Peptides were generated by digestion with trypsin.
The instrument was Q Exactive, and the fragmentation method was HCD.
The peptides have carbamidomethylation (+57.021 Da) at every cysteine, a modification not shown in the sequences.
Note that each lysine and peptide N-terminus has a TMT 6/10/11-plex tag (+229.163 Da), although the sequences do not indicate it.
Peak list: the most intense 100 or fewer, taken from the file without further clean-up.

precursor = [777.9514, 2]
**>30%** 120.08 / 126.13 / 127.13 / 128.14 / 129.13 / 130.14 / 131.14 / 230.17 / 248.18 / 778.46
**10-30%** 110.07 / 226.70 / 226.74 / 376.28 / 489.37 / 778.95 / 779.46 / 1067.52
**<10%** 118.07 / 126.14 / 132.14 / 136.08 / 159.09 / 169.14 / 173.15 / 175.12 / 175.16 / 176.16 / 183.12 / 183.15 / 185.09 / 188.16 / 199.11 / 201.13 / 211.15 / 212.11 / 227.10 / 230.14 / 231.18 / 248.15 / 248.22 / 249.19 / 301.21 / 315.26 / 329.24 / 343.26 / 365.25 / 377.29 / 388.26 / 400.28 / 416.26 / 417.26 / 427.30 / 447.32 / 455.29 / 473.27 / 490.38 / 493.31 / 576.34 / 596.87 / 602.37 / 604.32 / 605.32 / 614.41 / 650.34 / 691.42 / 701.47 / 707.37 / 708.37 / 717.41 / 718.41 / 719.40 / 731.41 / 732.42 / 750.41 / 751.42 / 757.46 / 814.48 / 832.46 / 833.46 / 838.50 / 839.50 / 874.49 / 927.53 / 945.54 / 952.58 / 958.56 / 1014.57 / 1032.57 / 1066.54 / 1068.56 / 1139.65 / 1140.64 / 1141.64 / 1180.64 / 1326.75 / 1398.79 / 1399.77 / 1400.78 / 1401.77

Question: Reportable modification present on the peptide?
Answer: None.

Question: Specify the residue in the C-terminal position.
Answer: Lysine, written K.

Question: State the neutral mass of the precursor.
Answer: The expression (m/z − 1.00728) × 2 evaluates to 1553.888 Da.

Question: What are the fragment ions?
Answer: 120.08 (imm(F)) | 126.13 (tag reporter) | 127.13 (tag reporter) | 128.14 (tag reporter) | 129.13 (tag reporter) | 130.14 (tag reporter) | 131.14 (tag reporter) | 132.14 (tag reporter 13C) | 159.09 (imm(W)) | 230.17 (cleaved tag) | 231.18 (cleaved tag 13C) | 376.28 (y1) | 377.29 (y1 13C) | 388.26 (a1) | 416.26 (b1) | 417.26 (b1 13C) | 473.27 (b2) | 489.37 (y2) | 490.38 (y2 13C) | 576.34 (a3) | 604.32 (b3) | 691.42 (y4) | 717.41 (b4) | 718.41 (b4 13C) | 719.40 (b4 13C2) | 838.50 (y5) | 1066.54 (b7) | 1139.65 (y8)

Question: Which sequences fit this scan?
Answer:
* WGMIFSDIK (almost certain)

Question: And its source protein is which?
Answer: UDP-sugar pyrophosphorylase (USP, Q9C5I1), residues 509 to 517 (not unique: other genes encoding it, 3).

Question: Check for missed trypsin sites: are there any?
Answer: None.

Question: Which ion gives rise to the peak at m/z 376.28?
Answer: What appears at m/z 376.28 is y1, namely the last residue (K), charge 1+.